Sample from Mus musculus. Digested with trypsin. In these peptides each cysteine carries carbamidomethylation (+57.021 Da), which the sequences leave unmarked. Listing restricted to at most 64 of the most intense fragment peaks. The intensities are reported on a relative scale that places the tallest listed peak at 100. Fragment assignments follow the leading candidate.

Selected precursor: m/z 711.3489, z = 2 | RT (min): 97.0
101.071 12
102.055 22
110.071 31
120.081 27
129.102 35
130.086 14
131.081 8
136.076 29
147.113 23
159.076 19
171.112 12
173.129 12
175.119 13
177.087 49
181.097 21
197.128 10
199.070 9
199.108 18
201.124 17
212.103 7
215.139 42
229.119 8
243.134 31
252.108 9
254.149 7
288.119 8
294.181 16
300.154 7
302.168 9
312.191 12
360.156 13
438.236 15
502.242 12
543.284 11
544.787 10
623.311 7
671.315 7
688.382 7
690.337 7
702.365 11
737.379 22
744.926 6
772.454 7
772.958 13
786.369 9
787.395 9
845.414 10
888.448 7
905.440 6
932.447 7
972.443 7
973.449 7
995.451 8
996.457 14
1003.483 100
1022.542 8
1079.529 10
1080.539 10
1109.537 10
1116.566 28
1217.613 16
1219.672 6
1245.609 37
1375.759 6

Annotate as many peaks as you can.
y2+: 177.087
b2+: 159.076
b5+: 543.284
b7+: 787.395
b8+: 888.448
b9+: 1003.483
b9++: 502.242
b10+: 1116.566
b11+: 1245.609
b11++: 623.311
y3-H2O+: 288.119
b3-H2O+: 254.149
a2+: 131.081
a11+: 1217.613
immonium E: 102.055
immonium F: 120.081

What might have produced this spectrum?
* ASLDRPFTDLESA	secure

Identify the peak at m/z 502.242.
The peak at m/z 502.242 is assigned to b9++, which represents the first 9 residues (ASLDRPFTD), charge 2+.

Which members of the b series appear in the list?
b2, b5, b7, b8, b9, b10 and b11.